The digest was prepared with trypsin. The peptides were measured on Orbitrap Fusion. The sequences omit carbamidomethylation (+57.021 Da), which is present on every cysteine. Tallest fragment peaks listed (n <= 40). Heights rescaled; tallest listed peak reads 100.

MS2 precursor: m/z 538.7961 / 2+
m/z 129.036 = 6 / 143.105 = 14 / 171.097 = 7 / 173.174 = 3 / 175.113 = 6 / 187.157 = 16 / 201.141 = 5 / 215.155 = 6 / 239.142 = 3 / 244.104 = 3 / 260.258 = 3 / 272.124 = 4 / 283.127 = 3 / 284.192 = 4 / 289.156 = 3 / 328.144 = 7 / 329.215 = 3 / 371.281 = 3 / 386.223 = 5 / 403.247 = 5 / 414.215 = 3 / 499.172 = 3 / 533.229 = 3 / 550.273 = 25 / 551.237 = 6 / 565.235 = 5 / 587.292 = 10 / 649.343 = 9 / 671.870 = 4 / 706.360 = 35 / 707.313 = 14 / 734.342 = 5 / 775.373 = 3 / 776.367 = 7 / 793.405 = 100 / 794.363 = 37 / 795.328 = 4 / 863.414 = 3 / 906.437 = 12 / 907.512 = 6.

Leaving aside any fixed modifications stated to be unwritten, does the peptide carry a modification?
No modification to report.

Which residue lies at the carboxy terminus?
Arginine, i.e. R.

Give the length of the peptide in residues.
The peptide is 10 residues long.

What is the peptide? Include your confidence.
GLISGVFNNR (99%)

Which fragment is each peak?
y1 = 175.113, y2 = 289.156, y4 = 550.273, y5 = 649.343, y6 = 706.360, y7 = 793.405, b3 = 284.192, y4-NH3 = 533.229, y7-H2O = 775.373, y7-NH3 = 776.367

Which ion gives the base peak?
Ion: y7. m/z: 793.405. Corresponds to the last 7 residues (SGVFNNR), charge 1+.

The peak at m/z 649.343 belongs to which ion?
Peak m/z 649.343 -> y5: the last 5 residues (VFNNR), charge 1+.